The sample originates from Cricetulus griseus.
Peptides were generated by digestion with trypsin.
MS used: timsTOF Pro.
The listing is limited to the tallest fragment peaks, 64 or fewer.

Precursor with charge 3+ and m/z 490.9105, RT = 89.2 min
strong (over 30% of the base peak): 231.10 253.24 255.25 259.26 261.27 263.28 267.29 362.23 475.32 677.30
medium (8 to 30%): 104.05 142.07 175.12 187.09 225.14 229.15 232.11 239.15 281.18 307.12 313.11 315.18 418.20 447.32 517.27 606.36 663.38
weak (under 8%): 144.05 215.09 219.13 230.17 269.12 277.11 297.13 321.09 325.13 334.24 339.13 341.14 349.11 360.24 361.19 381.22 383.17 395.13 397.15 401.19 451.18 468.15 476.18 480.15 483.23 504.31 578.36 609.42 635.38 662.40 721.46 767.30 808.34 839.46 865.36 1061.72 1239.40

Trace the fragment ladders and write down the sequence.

Charge 3+ and m/z 490.9105 put the neutral mass of the precursor at 1469.710 Da.

The y series goes from the C-terminus, and its starting value is water plus a proton (19.018):
y1 175.12: +156.10 = R
y3 418.20: +243.08 = a gap (could be D + Q, or E + N, in either order)
y4 517.27: +99.07 = V
y5 677.30: +160.03 = C(+57.02)
y6 808.34: +131.04 = M
y7 865.36: +57.02 = G
Final y -> MH+: 605.36 = a gap, left open

b ladder from the N-terminus, baseline proton = 1.007:
b1 362.23: +361.22 = G with the terminal +304.21
b2 475.32: +113.09 = L/I
b3 606.36: +131.04 = M
b4 663.38: +57.02 = G

The steps fix [TMTpro]-GLMGMC[Carbamidomethyl]V[243.08]R, where a mass stands for residues that they leave open. Read L as L or I.

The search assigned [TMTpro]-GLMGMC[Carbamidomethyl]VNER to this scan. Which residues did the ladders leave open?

Gap 243.08 -> NE (243.086)
The peptide's calculated mass is 1469.711 Da.

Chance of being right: 99%
What each peak is: 175.12 is y1, 418.20 is y3, 517.27 is y4, 677.30 is y5, 808.34 is y6, 865.36 is y7, 362.23 is b1, 475.32 is b2, 606.36 is b3, 663.38 is b4, 334.24 is a1, 447.32 is a2, 635.38 is a4, 104.05 is Imm-M